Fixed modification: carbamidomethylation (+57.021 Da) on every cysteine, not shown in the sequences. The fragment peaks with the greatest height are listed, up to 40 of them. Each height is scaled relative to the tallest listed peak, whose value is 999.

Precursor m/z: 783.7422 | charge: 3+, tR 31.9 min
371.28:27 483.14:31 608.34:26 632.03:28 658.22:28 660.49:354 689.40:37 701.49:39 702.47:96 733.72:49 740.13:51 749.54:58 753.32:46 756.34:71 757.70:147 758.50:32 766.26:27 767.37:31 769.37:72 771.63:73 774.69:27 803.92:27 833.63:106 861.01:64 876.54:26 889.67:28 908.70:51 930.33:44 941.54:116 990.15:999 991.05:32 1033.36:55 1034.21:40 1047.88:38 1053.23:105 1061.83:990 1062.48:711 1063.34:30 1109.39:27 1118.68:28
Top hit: LIGSPPGYVGYDEGGQLTEKIR
Conf.: 0.90
Other possibilities: none found
Mods: none | Molecular formula: C105H165N27O34 | Theoretical neutral mass: 2348.2012 Da | Explained intensity: 56% | Backbone bonds with an ion: 3 of 21 | Source protein: ATP-dependent Clp protease ATP-binding subunit ClpC (C8U37_12244, A0A2T5IC84) | Neutral mass: 2348.205 Da
Fragment matches:
m/z 990.15: y18++
m/z 660.49: y18+++
m/z 1061.83: y20++
m/z 1118.68: y21++
m/z 371.28: b4
m/z 1053.23: y20-H2O++
m/z 702.47: y20-H2O+++
m/z 767.37: b8-H2O
m/z 941.54: b10 or y17++

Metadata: Taxon: Trichococcus patagoniensis. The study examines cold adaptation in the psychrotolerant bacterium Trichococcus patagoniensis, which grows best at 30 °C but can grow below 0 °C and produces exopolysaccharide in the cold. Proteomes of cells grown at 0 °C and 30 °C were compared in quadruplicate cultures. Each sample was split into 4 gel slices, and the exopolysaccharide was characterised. Conditions of this sample: strain: DSM 18806T; material: cells; treatment: growth at 30 °C; extract: French press lysate, in-gel tryptic digest; fraction: gel slice a. Enzyme used for proteolysis: trypsin. MS instrument: LTQ Orbitrap | fragmentation: CID. Expect fragment mass errors of up to 0.5 m/z.